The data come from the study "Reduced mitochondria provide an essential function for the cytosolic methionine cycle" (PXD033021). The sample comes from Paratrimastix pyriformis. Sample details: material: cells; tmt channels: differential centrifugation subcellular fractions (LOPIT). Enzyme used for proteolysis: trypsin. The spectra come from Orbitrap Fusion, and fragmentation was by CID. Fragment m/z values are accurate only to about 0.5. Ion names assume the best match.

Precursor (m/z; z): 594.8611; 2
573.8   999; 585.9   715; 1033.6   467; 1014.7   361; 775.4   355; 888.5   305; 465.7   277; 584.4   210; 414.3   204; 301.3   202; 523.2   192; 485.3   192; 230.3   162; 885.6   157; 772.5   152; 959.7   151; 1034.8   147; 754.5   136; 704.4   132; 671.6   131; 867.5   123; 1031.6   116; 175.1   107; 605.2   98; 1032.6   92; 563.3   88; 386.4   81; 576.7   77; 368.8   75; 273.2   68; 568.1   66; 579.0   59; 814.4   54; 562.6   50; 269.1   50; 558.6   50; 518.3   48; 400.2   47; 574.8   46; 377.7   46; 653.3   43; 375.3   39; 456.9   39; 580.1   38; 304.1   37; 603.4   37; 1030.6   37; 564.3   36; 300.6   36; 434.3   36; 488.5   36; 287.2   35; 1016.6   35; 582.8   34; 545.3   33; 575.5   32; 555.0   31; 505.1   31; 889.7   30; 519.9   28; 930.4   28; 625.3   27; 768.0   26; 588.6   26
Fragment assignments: 175.1 (y1), 304.1 (y2), 518.3 (y4), 605.2 (y5), 704.4 (y6), 775.4 (y7), 888.5 (y8), 301.3 (b1), 414.3 (b2), 485.3 (b3), 584.4 (b4), 671.6 (b5), 772.5 (b6), 885.6 (b7), 1014.7 (b8), 287.2 (y2-NH3), 400.2 (y3-NH3), 754.5 (b6-H2O), 867.5 (b7-H2O), 273.2 (a1), 386.4 (a2), 585.9 (precursor-H2O^2)
Matches:
1. [TMT6plex]-AIAVSTLER - 0.99
Mass error: -0.0 ppm | Intensity explained: 49% | Species: Paratrimastix pyriformis | Observed mass: 1187.708 Da